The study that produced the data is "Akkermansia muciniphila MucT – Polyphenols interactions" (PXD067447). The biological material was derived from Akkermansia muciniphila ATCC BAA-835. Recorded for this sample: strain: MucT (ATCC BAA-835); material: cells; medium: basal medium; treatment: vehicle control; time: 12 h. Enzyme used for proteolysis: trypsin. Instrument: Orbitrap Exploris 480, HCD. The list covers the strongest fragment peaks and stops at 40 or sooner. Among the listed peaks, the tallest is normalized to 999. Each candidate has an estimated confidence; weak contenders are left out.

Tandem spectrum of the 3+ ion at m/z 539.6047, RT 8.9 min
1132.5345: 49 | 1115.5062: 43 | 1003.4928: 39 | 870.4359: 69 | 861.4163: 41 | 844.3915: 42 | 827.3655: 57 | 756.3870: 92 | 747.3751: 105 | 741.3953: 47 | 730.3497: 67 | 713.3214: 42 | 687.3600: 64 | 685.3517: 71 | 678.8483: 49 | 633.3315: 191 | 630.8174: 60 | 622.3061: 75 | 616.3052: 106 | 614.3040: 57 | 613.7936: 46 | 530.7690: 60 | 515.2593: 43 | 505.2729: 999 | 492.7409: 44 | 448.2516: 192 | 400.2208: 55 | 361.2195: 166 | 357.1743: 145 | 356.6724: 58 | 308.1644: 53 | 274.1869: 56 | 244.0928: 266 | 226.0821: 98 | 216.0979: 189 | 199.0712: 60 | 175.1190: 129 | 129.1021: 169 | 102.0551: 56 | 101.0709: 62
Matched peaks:
175.12: y1+
274.19: y2+
361.22: y3+
448.25: y4+
505.27: y5+
633.33: y6+
747.38: y7+
861.42: y8+
1003.49: y10+
1132.53: y11+
630.82: y12++
687.36: y13++
244.09: b2+
357.17: b3+
685.35: b6+
756.39: b7+
870.44: b8+
492.74: b9++
616.31: y6-NH3+
308.16: y6-H2O++
730.35: y7-NH3+
844.39: y8-NH3+
1115.51: y11-NH3+
622.31: y12-NH3++
678.85: y13-NH3++
226.08: b2-H2O+
216.10: a2+
400.22: int. KEAA
101.07: immonium Q
102.06: immonium E
Possible identities:
1. NEIKEAANNQGSSVR (confidence 0.99)
Precursor mass error: +0.5 ppm
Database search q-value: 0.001
From protein: Small ribosomal subunit protein uS7 (rpsG, B2UMU3)
Protein's organism: Akkermansia muciniphila
Observed mass: 1615.792 Da
Residues whose order the peaks leave open: N1-E2